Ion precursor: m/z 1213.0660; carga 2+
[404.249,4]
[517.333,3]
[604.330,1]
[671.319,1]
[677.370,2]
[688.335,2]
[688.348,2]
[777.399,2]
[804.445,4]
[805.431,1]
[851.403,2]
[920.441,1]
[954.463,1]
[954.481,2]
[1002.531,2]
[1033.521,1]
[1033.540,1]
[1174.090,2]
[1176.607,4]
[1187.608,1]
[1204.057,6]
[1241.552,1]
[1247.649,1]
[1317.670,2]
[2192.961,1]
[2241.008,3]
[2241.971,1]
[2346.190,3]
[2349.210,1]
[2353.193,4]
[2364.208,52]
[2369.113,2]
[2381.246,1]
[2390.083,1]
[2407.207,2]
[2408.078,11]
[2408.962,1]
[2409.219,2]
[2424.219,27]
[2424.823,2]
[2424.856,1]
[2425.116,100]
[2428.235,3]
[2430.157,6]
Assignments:
- 404.249: y4+
- 517.333: y5+
- 677.370: y6+
- 954.463: y8+
- 2241.008: y18+
- 688.335: b6+
- 851.403: b7+
- 1241.552: b10+
- 671.319: b6-NH3+
- 1204.057: prec-H2O++
- 2425.116: prec+
Interpretation: LAQNNFYENFTENYC[+57.0215]LGISK, 0.90
Modified residues: carbamidomethylation on C15; Chemical formula: C108H157N27O35S; Calculated mass: 2424.1056 Da; Mass error: +4.9 ppm; Matched intensity: 45%; Bond coverage: 8 of 19

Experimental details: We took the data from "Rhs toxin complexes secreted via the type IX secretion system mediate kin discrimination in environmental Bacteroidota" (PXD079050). Biological source: Chryseobacterium nematophagum. Recorded for this sample: material: culture supernatant (secreted proteins); genotype: wild type; time: overnight culture; extract: TCA precipitation. Proteins were subjected to digestion with trypsin. The peptides were measured on timsTOF HT.